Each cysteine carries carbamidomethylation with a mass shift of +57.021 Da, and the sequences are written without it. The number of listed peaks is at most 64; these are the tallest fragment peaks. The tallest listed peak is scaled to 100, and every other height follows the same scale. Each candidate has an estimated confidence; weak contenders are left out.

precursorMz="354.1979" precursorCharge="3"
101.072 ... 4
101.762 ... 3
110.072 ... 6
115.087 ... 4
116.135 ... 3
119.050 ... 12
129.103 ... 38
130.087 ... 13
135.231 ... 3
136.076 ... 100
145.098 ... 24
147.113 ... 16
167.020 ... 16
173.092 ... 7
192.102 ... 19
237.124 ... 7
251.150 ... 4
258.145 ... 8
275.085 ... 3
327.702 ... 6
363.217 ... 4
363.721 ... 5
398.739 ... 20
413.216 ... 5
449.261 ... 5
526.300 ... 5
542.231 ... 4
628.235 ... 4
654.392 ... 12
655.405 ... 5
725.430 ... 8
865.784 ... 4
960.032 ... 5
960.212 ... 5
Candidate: YTAAKLHEK
Confidence: 99%
Calculated monoisotopic mass: 1059.5713 Da | Precursor mass error: +0.5 ppm | Bond coverage: 7 of 8 | Protein: Ras GTPase-activating-like protein IQGAP2 (IQGAP2, Q13576) | Residues: 1481-1489 | Species: Homo sapiens | Stretches of unproven order: H7-E8
Fragment ions:
101.072 ... 4 [?]
101.762 ... 3 [?]
110.072 ... 6 [imm(H)]
115.087 ... 4 [?]
116.135 ... 3 [?]
119.050 ... 12 [?]
129.103 ... 38 [y1-H2O]
130.087 ... 13 [y1-NH3]
135.231 ... 3 [?]
136.076 ... 100 [imm(Y)]
145.098 ... 24 [internal TA-CO]
147.113 ... 16 [y1]
167.020 ... 16 [?]
173.092 ... 7 [internal TA]
192.102 ... 19 [?]
237.124 ... 7 [a2]
251.150 ... 4 [internal LH]
258.145 ... 8 [y2-H2O]
275.085 ... 3 [?]
327.702 ... 6 [y5++]
363.217 ... 4 [y6++]
363.721 ... 5 [?]
398.739 ... 20 [y7++]
413.216 ... 5 [y3]
449.261 ... 5 [y8++]
526.300 ... 5 [y4]
542.231 ... 4 [?]
628.235 ... 4 [?]
654.392 ... 12 [y5]
655.405 ... 5 [?]
725.430 ... 8 [y6]
865.784 ... 4 [?]
960.032 ... 5 [?]
960.212 ... 5 [?]

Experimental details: Taxonomy: Homo sapiens. Sample conditions: method: Q Exactive, LC-MS/MS. enzyme=trypsin. The technique used to fragment the peptides was HCD.